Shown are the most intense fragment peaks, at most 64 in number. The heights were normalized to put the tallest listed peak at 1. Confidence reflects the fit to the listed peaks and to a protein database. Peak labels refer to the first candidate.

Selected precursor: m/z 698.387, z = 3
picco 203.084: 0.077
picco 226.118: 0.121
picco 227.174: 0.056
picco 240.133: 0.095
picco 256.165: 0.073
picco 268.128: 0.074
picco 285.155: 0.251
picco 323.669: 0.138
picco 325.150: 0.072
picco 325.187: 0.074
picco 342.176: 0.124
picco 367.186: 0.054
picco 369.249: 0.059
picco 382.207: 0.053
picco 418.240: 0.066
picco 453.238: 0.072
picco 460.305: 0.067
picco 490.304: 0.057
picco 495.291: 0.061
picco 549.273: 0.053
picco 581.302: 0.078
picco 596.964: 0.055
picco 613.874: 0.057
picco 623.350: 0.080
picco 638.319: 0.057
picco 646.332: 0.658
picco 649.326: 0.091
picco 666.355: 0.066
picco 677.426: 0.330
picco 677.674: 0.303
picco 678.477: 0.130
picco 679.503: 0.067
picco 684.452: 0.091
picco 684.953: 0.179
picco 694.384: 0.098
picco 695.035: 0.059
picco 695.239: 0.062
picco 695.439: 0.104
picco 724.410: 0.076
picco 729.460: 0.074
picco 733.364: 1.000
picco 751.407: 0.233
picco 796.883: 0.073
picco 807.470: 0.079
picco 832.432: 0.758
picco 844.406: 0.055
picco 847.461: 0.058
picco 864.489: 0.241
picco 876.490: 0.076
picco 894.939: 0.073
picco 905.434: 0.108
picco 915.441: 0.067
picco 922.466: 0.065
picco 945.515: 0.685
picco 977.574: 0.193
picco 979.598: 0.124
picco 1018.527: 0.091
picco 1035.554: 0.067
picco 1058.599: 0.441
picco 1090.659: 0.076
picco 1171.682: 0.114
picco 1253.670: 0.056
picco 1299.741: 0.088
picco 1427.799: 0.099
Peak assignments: y_4 418.240, y_6 646.332, y_6²⁺ 323.669, y_7 733.364, y_7²⁺ 367.186, y_8 832.432, y_9 945.515, y_10 1058.599, y_11 1171.682, y_12 1299.741, y_13 1427.799, y_16²⁺ 876.490, b_2 285.155, b_3 342.176, b_6 666.355, b_8 922.466, b_9 1035.554, b_2-NH3 268.128, b_3-NH3 325.150, b_6-NH3 649.326, b_9-NH3 1018.527, internal-PQ 226.118, internal-II 227.174, internal-PQV 325.187, internal-GPQV 382.207, internal-PQVQQ 581.302, internal-PQVQQI 694.384
Rank 1: [Carbamyl]-QLGPQVQQIILVSPMGVSR
Chance of being right: 0.99
Modified residues: carbamylation on the N-terminus | Formula: C91H157N27O27S | Intensity explained: 60% | Bond coverage: 11 of 18 | Protein match: General vesicular transport factor p115 (USO1, O60763) | Protein positions: 152-170 | Species: Homo sapiens | Observed mass: 2092.139 Da | Residues whose order the peaks leave open: Q1-L2, P4-V6, P14-M15, G16-R19

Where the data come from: Sample origin: Homo sapiens. Recorded for this sample: strain: BT-474; material: cultured breast cancer cells; extract: full proteome, hydrophilic strong anion exchange fractionation; fraction: 1. Digest: trypsin. Note that fragmentation was by HCD.